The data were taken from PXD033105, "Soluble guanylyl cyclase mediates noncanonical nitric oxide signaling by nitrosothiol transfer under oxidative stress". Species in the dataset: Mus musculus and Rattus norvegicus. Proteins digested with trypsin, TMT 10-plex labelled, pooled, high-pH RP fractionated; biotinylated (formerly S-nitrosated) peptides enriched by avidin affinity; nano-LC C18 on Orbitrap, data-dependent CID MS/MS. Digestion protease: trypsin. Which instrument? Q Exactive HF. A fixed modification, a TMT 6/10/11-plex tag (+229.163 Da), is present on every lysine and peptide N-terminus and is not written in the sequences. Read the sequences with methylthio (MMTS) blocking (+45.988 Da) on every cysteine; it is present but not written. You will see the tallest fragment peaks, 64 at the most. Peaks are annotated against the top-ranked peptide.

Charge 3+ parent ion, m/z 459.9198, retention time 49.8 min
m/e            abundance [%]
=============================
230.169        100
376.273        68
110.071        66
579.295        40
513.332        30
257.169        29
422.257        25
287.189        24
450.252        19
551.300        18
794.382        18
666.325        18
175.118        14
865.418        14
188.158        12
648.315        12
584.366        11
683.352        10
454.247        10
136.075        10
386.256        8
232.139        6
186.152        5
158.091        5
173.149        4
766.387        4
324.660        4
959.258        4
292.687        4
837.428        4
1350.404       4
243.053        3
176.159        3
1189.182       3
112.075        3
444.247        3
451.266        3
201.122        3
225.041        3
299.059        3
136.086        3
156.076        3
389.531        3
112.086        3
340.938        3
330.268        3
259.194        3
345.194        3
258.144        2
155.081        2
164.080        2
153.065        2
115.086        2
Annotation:
y1 +K	376.273
y2 +H	513.332
y2++	257.169
y3 +A	584.366
y3++	292.687
b1 +G	287.189
b2 +Y	450.252
b3 +E	579.295
b4 +S	666.325
b5 +Q	794.382
b6 +A	865.418
b4-H2O	648.315
a1	259.194
a2	422.257
a3	551.300
a5	766.387
a6	837.428
precursor-NH3+++	454.247
imm. H	110.071
imm. Y	136.075
tag ion	230.169
Match: GYESQAHK, 99%
Molecular formula: C55[13C]8H98N14[15N]2O18 | Mass error: -5.7 ppm | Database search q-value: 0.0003 | Observed mass: 1376.738 Da